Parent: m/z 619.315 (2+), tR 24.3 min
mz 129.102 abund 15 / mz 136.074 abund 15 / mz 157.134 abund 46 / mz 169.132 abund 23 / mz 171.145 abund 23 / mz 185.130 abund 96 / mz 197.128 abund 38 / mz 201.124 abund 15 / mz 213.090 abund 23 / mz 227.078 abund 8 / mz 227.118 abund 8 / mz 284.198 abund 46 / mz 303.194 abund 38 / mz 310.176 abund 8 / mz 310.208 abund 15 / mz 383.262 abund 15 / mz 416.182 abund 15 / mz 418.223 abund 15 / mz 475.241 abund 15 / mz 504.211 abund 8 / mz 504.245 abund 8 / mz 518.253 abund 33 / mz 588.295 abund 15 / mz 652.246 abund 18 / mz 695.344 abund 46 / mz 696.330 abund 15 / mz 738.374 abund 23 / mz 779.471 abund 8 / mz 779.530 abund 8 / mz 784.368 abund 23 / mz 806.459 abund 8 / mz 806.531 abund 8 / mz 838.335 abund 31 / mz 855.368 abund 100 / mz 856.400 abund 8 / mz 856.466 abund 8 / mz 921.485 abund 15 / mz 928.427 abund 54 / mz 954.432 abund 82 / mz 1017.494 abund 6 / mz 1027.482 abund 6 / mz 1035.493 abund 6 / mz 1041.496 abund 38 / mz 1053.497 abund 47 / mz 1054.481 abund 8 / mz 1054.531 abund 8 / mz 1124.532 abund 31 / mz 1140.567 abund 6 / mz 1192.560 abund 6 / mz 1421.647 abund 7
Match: IAVVC[Carbamidomethyl]GYGDVGK, probability 0.99
Theoretical neutral mass: 1236.6173 Da
Backbone bonds with an ion: 6 of 11
Matched peaks:
mz 129.102 abund 15 [y1-H2O] / mz 136.074 abund 15 [Y immonium] / mz 157.134 abund 46 [a2] / mz 169.132 abund 23 [?] / mz 171.145 abund 23 [?] / mz 185.130 abund 96 [b2] / mz 197.128 abund 38 [?] / mz 201.124 abund 15 [?] / mz 213.090 abund 23 [?] / mz 227.078 abund 8 [?] / mz 227.118 abund 8 [?] / mz 284.198 abund 46 [b3] / mz 303.194 abund 38 [?] / mz 310.176 abund 8 [?] / mz 310.208 abund 15 [?] / mz 383.262 abund 15 [b4] / mz 416.182 abund 15 [?] / mz 418.223 abund 15 [y4] / mz 475.241 abund 15 [?] / mz 504.211 abund 8 [?] / mz 504.245 abund 8 [?] / mz 518.253 abund 33 [y10-H2O²⁺] / mz 588.295 abund 15 [?] / mz 652.246 abund 18 [?] / mz 695.344 abund 46 [y7] / mz 696.330 abund 15 [?] / mz 738.374 abund 23 [?] / mz 779.471 abund 8 [?] / mz 779.530 abund 8 [?] / mz 784.368 abund 23 [?] / mz 806.459 abund 8 [?] / mz 806.531 abund 8 [?] / mz 838.335 abund 31 [y8-NH3] / mz 855.368 abund 100 [y8] / mz 856.400 abund 8 [?] / mz 856.466 abund 8 [?] / mz 921.485 abund 15 [?] / mz 928.427 abund 54 [?] / mz 954.432 abund 82 [y9] / mz 1017.494 abund 6 [?] / mz 1027.482 abund 6 [?] / mz 1035.493 abund 6 [y10-H2O] / mz 1041.496 abund 38 [?] / mz 1053.497 abund 47 [y10] / mz 1054.481 abund 8 [?] / mz 1054.531 abund 8 [?] / mz 1124.532 abund 31 [y11] / mz 1140.567 abund 6 [?] / mz 1192.560 abund 6 [?] / mz 1421.647 abund 7 [?]

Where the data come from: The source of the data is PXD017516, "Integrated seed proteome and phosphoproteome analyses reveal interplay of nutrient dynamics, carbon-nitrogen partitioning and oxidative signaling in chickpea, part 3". The sample derives from Cicer arietinum. The digestion used trypsin. Run on TripleTOF 6600.